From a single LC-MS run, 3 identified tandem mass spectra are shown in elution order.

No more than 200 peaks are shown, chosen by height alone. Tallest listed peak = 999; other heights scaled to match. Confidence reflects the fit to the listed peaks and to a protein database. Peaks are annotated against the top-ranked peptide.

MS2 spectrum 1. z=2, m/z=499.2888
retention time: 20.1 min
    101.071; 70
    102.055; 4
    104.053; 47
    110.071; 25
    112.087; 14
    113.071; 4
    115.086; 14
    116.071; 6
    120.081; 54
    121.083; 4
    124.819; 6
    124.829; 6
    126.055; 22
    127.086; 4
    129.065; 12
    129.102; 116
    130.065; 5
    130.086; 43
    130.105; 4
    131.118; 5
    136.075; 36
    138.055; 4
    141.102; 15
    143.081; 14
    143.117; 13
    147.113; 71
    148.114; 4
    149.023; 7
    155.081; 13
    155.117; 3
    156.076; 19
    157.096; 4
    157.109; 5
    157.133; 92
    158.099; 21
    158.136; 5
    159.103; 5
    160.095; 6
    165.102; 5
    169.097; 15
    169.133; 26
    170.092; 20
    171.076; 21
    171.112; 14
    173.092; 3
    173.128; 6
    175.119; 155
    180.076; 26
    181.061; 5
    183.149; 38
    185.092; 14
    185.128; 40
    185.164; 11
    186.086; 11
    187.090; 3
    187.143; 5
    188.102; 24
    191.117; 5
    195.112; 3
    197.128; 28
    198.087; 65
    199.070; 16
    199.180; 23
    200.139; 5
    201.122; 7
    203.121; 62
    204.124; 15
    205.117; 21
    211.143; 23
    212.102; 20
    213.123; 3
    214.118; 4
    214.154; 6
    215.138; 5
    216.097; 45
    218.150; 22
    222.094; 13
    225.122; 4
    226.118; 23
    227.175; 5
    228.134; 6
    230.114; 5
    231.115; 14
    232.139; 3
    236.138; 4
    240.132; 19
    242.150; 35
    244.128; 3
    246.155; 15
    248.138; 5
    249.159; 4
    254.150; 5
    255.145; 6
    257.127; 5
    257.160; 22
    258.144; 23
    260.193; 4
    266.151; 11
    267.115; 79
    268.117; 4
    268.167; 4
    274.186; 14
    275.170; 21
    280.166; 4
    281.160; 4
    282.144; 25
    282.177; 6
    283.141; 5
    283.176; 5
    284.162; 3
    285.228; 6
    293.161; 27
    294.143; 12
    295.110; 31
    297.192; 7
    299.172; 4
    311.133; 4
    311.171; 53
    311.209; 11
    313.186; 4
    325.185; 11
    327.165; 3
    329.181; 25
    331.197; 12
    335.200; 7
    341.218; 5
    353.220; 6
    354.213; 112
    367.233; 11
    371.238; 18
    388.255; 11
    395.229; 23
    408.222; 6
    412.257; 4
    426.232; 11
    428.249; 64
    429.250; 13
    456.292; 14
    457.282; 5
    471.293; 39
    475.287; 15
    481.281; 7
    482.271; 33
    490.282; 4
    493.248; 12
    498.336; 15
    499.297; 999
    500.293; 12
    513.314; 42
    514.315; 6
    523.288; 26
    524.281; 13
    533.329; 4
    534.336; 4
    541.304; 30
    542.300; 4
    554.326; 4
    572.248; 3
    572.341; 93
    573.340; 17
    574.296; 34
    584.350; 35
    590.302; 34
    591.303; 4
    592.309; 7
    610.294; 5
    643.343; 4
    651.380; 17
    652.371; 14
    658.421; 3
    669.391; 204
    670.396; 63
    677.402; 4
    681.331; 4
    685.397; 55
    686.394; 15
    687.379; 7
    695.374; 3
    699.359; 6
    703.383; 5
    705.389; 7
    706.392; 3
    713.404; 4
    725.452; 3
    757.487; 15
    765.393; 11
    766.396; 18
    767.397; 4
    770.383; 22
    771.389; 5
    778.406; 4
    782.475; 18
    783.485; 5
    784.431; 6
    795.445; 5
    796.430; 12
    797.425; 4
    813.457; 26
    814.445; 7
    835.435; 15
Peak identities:
y1 147.113
y2 275.170
y3 388.255
y4 475.287
y5 572.341
y6 669.391
y6^2 335.200
y7 782.475
b2 216.097
b3 329.181
b4 426.232
b5 523.288
y1-H2O 129.102
y1-NH3 130.086
y2-H2O 257.160
y2-NH3 258.144
y5-H2O 554.326
y6-H2O 651.380
y6-NH3 652.371
b2-H2O 198.087
b2-NH3 199.070
b3-H2O 311.171
b4-H2O 408.222
b6-H2O 592.309
b7-H2O 705.389
a1 101.071
a2 188.102
prec-H2O^2 490.282
internal PPS 282.144
internal SLPP 395.229
y1-H2O+i 130.105
y1+i 148.114
y5+i 573.340
y6+i 670.396
b7-H2O+i 706.392
Candidate peptides: {"QSLPPSLQK": "98%"}

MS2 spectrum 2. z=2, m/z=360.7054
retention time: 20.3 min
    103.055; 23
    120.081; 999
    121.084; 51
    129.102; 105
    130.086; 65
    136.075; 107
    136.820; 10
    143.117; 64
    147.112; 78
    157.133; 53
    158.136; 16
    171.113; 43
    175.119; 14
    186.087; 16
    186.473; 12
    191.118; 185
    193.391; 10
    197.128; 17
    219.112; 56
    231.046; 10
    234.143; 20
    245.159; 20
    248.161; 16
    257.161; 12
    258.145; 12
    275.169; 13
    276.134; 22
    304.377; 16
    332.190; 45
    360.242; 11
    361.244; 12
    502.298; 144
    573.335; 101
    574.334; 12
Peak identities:
y1 147.112
y2 275.169
y3 332.190
y5 502.298
y6 573.335
b2 219.112
b3 276.134
y1-H2O 129.102
y1-NH3 130.086
y2-H2O 257.161
y2-NH3 258.145
a2 191.118
internal GL-CO 143.117
internal GL 171.113
internal GQ 186.087
imm. F 120.081
imm. F+i 121.084
y6+i 574.334
Candidate peptides: {"FAGLGQK": "95%"}

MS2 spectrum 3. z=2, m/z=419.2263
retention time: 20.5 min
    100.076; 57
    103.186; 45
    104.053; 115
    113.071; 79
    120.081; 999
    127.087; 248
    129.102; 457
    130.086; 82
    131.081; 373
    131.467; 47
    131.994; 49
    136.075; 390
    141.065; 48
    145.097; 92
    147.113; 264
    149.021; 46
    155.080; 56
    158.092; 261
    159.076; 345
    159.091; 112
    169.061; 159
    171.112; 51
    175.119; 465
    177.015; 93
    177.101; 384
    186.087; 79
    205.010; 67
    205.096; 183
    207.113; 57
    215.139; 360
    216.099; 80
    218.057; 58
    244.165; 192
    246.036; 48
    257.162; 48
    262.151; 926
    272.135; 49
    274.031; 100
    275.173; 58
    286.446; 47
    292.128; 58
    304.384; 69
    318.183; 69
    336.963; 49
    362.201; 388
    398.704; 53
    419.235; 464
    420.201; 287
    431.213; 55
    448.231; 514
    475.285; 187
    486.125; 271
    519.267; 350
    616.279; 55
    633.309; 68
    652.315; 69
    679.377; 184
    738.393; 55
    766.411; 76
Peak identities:
y1 147.113
y2 275.173
y3 362.201
y4 475.285
y6 679.377
y7 766.411
b2 159.076
b3 216.099
y1-H2O 129.102
y1-NH3 130.086
y2-H2O 257.162
b2-H2O 141.065
a2 131.081
internal SGF 292.128
internal GFL 318.183
imm. F 120.081
Candidate peptides: {"ASGFLSQK": "98%"}

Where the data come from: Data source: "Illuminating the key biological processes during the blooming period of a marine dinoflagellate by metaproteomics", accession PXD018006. The sample was obtained from Prorocentrum donghaiense. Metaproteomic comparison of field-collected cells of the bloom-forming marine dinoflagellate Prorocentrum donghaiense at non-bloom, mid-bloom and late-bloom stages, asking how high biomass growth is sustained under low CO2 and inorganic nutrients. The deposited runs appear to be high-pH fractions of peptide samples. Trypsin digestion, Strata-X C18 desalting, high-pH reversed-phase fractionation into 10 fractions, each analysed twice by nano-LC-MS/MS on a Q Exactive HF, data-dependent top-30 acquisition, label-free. The sample: material: cells (field phytoplankton); setting: coastal sea, dinoflagellate bloom area; extract: tryptic peptides, high-pH reversed-phase fraction. The proteins were cleaved with trypsin. Fragmentation: HCD; instrument: Q Exactive HF.